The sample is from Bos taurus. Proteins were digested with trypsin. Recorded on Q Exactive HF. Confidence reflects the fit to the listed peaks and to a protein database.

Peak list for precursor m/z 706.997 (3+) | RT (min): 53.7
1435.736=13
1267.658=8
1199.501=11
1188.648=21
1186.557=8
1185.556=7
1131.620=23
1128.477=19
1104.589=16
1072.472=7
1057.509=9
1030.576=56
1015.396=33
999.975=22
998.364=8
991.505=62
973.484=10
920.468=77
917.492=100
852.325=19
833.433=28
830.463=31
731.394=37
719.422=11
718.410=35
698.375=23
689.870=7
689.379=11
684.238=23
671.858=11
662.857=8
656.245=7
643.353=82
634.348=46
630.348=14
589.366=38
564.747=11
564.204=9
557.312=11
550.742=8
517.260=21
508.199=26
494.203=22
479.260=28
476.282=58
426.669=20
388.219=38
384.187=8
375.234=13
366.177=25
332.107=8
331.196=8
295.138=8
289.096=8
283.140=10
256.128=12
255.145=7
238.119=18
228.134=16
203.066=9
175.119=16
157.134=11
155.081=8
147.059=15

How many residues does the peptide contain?
It contains 18 residues.

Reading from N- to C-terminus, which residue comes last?
That is arginine (R).

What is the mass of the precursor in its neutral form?
The neutral mass is 2117.969 Da, from (m/z − 1.00728) × 3.

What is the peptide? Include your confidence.
C(+71.04)NEEHPAYLASDEITTVR 99%

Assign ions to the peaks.
mz,ion
175.12,y1
375.23,y3
476.28,y4
589.37,y5
718.41,y6
833.43,y7
920.47,y8
991.51,y9
1104.59,y10
1267.66,y11
1435.74,y13
289.10,b2
684.24,b5
852.33,b7
426.67,b7++
1015.40,b8
508.20,b8++
1128.48,b9
564.75,b9++
1199.50,b10
973.48,y9-H2O
998.36,b8-NH3
147.06,a1
656.25,a5
203.07,internal SD
332.11,internal SDE
Likely interfering peptide: AGPGTLSVTIEGPSK (2+), giving b4 283.14, y3 331.20, b5 384.19, y4 388.22, y5 517.26, y6 630.35, y7 731.39, y8 830.46, y9 917.49, y10 1030.58, y11 1131.62, y12 1188.65